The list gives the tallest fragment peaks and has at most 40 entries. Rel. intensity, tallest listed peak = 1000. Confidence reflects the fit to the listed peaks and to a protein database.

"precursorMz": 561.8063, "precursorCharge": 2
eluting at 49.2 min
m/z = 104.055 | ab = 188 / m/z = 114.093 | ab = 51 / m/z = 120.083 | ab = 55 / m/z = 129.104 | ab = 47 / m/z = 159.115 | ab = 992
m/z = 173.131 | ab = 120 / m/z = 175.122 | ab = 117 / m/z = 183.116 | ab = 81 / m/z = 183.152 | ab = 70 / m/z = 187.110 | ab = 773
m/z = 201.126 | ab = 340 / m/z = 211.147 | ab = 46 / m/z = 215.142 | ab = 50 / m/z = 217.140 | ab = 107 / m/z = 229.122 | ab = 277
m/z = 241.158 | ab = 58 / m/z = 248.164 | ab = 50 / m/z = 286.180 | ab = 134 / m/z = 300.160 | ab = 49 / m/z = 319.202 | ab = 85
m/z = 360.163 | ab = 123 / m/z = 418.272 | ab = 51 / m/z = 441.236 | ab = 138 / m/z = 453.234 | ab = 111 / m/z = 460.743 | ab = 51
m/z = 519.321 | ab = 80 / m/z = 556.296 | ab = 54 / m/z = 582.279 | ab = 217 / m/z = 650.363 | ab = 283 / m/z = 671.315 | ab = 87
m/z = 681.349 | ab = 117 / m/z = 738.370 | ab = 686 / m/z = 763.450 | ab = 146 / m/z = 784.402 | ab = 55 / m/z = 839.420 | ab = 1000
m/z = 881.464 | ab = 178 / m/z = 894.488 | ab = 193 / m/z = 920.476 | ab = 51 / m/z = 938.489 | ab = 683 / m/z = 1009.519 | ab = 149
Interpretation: IDMIMTVATK (prob. 0.99)
Elemental formula: C48H87N11O15S2 | Precursor error: +13.9 ppm | Matched intensity: 25% | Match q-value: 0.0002 | Precursor neutral mass: 1121.598 Da
Identified fragments: {"Imm-M": 104.055, "y(1)-H2O": 129.104, "a(2)": 201.126, "b(2)": 229.122, "y(2)": 248.164, "y(3)": 319.202, "b(3)": 360.163, "y(4)": 418.272, "y(5)": 519.321, "y(6)": 650.363, "y(7)": 763.450, "y(8)": 894.488, "y(9)": 1009.519}
Likely interfering peptide: SVVTGVEMFR, charge 2, m/z 562.80; its peaks: y(1) 175.122, b(2) 187.110, b(3) 286.180, y(3) 453.234, y(4) 582.279, y(5) 681.349, y(6) 738.370, y(7) 839.420, y(8) 938.489

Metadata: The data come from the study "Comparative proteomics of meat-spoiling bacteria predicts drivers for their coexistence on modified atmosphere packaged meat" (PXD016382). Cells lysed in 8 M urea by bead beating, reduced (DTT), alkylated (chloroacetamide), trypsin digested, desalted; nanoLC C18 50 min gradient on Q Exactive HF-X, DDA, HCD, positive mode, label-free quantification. Conditions of this sample: material: bacterial cells; medium: meat simulation medium; time: exponential growth phase. Protease: trypsin. The instrument in this experiment was Q Exactive HF-X; ions were fragmented by HCD.